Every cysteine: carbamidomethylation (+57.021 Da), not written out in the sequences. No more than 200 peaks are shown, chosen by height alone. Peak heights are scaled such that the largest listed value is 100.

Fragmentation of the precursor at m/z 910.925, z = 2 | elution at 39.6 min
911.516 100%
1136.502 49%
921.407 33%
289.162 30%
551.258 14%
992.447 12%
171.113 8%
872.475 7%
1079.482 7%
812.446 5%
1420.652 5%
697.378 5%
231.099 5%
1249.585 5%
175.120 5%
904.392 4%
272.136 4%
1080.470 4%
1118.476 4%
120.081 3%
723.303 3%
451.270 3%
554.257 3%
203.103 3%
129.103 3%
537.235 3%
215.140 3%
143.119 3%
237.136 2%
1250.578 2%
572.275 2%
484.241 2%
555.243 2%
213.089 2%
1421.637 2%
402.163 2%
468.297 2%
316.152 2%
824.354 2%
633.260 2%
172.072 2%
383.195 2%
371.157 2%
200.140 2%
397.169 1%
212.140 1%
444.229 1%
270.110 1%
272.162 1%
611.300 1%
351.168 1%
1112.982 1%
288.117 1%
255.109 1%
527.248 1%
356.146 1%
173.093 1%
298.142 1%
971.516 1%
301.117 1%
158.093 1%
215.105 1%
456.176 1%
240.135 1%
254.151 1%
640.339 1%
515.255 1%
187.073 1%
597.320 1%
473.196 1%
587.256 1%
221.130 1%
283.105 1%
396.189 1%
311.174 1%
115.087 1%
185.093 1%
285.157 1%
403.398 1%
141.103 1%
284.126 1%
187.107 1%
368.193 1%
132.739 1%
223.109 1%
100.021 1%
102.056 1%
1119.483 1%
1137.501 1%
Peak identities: 175.120: y1 +R, 289.162: y2 +N, 551.258: y4 +FD, 723.303: y6 +GD, 824.354: y7 +T, 921.407: y8 +P, 992.447: y9 +A, 1079.482: y10 +S, 1136.502: y11 +G, 1249.585: y12 +I, 1420.652: y14 +GN, 171.113: b2 +VA, 272.162: b3 +T, 572.275: b6 +EGN, 158.093: y1-NH3, 272.136: y2-NH3, 904.392: y8-NH3, 1118.476: y11-H2O, 254.151: b3-H2O, 383.195: b4-H2O, 554.257: b6-H2O, 555.243: b6-NH3, 143.119: a2, 172.072: int(GN), 173.093: int(AT), 187.073: int(EG), 203.103: int(TE-CO), 213.089: int(TE-H2O), 231.099: int(TE), 283.105: int(EGN-H2O), 285.157: int(GNI), 301.117: int(EGN), 371.157: int(PTGD), 402.163: int(TEGN), 102.056: E immonium, 120.081: F immonium, 1119.483: y11-H2O 13C, 1137.501: y11 13C, 1250.578: y12 13C
Best match: VATEGNIGSAPTGDFDNR
Match probability: 0.99
Mods: none
Molecular formula: C75H117N23O30
Calculated mass: 1819.8337 Da
Bond coverage: 13 of 17
Measured neutral mass: 1819.835 Da
Residues whose order the peaks leave open: V1-A2, G5-N6, G13-D14, F15-D16

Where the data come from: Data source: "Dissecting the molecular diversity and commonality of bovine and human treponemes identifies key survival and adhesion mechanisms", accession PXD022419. The sample: material: cell pellet. The proteins had been digested by trypsin. MS/MS acquired on Q Exactive.